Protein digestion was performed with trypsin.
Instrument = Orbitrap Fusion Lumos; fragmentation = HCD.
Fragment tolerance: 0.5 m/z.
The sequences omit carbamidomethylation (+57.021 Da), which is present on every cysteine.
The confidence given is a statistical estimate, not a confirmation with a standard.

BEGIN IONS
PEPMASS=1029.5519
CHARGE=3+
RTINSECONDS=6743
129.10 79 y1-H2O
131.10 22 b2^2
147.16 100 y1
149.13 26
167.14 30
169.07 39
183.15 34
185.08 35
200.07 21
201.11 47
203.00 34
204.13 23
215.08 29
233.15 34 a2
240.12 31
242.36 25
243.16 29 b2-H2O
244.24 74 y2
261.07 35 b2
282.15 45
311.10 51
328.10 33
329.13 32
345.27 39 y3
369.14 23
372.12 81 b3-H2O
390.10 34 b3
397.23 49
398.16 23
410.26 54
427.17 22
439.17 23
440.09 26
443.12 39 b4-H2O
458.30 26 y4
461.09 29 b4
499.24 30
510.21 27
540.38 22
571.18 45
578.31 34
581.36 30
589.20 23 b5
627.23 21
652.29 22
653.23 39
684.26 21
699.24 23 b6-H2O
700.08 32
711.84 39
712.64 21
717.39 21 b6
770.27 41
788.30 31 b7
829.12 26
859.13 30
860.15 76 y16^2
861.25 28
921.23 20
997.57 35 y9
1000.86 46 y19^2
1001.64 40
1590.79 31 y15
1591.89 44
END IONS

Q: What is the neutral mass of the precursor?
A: First m/z − 1.00728, then × 3: 3085.634 Da.

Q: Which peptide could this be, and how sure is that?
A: EMEAQQAALDPALKPAPLSQPDLTILTPK 99%

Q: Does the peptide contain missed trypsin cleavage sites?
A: Count: 0.

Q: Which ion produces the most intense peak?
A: The ion y1 accounts for m/z 147.16: the last residue (K), charge 1+.

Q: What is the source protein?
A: Homeobox protein cut-like 1 (Cux1, P53564), residues 714 to 742.